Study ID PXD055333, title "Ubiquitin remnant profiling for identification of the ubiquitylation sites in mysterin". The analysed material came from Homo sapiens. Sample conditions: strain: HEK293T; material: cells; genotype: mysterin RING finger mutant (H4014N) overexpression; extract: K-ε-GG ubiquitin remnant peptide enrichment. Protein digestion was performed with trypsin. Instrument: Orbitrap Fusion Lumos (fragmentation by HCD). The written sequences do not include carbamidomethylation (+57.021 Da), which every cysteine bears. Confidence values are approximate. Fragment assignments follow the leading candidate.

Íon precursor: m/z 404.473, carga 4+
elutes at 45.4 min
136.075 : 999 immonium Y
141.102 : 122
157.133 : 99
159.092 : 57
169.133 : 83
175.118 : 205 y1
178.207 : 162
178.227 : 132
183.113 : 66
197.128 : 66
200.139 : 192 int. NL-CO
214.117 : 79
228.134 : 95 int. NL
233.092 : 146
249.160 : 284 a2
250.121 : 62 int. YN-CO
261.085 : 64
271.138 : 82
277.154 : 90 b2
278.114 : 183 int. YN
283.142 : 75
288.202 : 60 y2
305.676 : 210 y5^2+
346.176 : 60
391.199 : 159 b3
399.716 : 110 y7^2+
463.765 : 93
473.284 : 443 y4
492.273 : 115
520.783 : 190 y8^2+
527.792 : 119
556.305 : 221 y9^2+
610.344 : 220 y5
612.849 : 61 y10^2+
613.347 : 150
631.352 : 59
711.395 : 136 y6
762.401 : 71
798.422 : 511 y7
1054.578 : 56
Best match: LYNLAK[GG]STHGQLR, very high
Mods: a diglycine remnant of ubiquitin on K6; Calculated monoisotopic mass: 1613.8638 Da; Matched intensity: 69%; Bonds covered: 10 of 12; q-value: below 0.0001; Source protein: Deubiquitinating protein VCPIP1 (VCPIP1, Q96JH7); Order taken from the database: L1-Y2, G10-Q11